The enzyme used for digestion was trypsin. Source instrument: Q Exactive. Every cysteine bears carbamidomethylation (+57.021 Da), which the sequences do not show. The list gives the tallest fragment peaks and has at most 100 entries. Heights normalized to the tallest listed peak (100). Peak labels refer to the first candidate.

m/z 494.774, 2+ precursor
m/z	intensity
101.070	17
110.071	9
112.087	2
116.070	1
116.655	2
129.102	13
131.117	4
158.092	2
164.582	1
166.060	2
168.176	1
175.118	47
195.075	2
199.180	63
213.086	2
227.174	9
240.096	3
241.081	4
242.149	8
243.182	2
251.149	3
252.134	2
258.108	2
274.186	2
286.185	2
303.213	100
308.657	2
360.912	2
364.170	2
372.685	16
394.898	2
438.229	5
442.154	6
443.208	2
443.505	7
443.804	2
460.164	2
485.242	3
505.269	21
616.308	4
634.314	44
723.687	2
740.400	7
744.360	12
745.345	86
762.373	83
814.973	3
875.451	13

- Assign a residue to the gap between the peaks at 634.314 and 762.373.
  Here the gap is 128.059, a match for glutamine (Q) with its residue mass of 128.059.

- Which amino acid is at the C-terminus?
  The residue is arginine (R).

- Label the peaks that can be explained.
  175.118: y1; 303.213: y2; 505.269: y4; 634.314: y5; 762.373: y6; 875.451: y7; 438.229: y7^2+; 227.174: b2; 158.092: y1-NH3; 286.185: y2-NH3; 616.308: y5-H2O; 308.657: y5-H2O^2+; 744.360: y6-H2O; 745.345: y6-NH3; 372.685: y6-H2O^2+; 199.180: a2; 240.096: internal QE-H2O; 242.149: internal LQ; 258.108: internal QE; 460.164: internal QESD; 101.070: Imm-Q; 112.087: Imm-R-NH3

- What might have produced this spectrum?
  LLQESDKR
Assignment confidence: 99%

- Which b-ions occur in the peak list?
  b2.

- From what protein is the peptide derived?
  4Fe-4S ferredoxin-type domain-containing protein (HMPREF9195_02062, A0AA87TFS3, Treponema medium), residues 288 to 295.